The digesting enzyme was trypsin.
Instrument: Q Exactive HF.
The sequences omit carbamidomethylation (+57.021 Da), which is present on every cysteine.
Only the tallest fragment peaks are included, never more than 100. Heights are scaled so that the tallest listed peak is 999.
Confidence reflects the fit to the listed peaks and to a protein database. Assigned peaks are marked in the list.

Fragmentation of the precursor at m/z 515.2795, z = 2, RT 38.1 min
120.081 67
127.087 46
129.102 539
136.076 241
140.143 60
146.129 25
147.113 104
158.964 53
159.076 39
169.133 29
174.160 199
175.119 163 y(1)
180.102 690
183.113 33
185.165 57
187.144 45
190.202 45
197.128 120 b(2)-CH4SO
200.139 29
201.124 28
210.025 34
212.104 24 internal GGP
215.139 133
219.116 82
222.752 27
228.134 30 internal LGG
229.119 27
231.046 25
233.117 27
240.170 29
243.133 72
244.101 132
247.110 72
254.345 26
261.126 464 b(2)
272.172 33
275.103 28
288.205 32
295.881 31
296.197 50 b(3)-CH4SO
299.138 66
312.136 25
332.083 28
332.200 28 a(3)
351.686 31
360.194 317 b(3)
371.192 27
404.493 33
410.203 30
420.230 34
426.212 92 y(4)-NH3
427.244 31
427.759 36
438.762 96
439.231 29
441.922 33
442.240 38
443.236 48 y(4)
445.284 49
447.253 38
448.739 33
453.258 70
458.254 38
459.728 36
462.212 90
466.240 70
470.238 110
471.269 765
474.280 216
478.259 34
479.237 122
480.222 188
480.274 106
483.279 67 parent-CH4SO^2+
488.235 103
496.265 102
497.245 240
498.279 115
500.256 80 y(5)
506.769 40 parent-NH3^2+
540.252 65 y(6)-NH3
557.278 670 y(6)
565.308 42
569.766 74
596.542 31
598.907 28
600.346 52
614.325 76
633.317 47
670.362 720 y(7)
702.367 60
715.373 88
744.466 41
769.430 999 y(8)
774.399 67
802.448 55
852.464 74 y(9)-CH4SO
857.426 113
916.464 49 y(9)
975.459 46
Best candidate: IM(ox)VLGGGPNR
Conf.: near certain
Formula: C43H76N14O13S; Monoisotopic mass: 1028.5437 Da; Cleavages seen: 7 of 9; Residues whose order the peaks leave open: G7-N9
Likely co-fragmented peptide: LEYYGTDHVQYR [z=3] - b(2) 243.13, y(3) 466.24, y(4) 565.31, y(5) 702.37, y(8) 975.46